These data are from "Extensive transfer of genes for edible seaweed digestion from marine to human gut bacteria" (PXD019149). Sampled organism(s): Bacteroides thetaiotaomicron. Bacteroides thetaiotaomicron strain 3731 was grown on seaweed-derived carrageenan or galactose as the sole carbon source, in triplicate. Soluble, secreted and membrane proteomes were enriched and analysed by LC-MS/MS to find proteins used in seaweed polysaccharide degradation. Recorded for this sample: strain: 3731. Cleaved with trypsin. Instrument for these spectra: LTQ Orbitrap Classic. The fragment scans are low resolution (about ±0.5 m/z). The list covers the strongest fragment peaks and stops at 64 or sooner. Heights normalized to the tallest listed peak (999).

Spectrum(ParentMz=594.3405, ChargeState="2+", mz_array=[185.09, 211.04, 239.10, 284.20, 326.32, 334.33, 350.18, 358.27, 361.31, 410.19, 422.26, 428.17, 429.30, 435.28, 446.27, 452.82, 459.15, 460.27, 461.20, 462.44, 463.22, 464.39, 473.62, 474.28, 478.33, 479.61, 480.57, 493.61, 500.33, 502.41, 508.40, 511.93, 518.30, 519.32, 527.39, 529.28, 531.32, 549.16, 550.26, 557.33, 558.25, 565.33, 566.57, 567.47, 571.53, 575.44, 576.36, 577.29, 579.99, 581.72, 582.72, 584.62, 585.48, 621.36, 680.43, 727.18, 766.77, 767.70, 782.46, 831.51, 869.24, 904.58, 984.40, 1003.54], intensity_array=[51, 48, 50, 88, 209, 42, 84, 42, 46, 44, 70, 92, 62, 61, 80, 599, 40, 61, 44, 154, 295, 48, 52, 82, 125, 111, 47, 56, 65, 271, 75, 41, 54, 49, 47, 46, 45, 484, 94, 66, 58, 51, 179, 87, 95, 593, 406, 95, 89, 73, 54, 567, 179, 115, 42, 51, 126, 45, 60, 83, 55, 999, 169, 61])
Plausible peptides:
#1 IAVPSVLSVM[+15.9949]R (0.75)
#2 other (0.25)
Neutral mass: 1186.666 Da
Annotation: 904.58 y(8); 452.82 y(8)++; 502.41 y(9)++; 621.36 y(5); 284.20 b(3); 508.40 y(4); 1003.54 y(9); 185.09 b(2); 680.43 b(7)